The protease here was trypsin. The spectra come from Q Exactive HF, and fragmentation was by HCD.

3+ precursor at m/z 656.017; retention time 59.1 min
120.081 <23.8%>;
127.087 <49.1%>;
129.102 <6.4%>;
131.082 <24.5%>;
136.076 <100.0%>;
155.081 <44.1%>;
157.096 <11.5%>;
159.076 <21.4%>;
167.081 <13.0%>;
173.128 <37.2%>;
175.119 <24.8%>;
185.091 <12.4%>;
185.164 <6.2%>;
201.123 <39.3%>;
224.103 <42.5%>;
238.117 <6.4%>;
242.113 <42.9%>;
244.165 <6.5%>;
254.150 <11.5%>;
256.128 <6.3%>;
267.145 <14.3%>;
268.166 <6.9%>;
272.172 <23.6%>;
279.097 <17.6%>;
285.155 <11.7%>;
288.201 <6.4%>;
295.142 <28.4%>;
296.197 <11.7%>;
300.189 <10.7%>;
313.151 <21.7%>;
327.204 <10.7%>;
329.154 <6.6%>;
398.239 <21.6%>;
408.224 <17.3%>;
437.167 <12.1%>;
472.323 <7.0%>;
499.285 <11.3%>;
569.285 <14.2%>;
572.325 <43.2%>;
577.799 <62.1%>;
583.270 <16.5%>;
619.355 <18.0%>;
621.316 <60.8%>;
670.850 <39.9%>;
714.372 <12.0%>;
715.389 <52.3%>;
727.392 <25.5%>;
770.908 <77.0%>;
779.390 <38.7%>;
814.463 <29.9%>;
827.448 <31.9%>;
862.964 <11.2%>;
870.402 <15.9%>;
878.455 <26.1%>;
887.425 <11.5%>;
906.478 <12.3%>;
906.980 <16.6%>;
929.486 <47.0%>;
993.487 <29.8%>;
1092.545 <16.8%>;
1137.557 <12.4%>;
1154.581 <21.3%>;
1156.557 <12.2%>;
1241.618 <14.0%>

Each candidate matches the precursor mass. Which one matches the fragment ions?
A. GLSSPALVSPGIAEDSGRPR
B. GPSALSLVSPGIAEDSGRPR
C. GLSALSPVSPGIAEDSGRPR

B; GPSALSLVSPGIAEDSGRPR.

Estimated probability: 99%
Ion assignments:
mz,ion
127.087,a2
131.082,internal SA-CO
155.081,b2
157.096,internal PS-CO
159.076,internal SA
167.081,internal PS-H2O
173.128,internal LS-CO
175.119,y1
185.091,internal PS
201.123,internal LS
224.103,b3-H2O
238.117,internal PSA-H2O
242.113,b3
256.128,internal PSA
268.166,internal PGI
272.172,y2
285.155,a4
295.142,b4-H2O
300.189,internal SLV
313.151,b4
408.224,b5-H2O
569.285,y11-NH3++
572.325,y5
577.799,y11++
583.270,internal PGIAED
621.316,y12++
670.850,y13++
727.392,y14++
770.908,y15++
827.448,y16++
862.964,y17++
870.402,y8-NH3
887.425,y8
906.478,y18++
906.980,y18++ isotope
1137.557,y11-NH3
1154.581,y11
1241.618,y12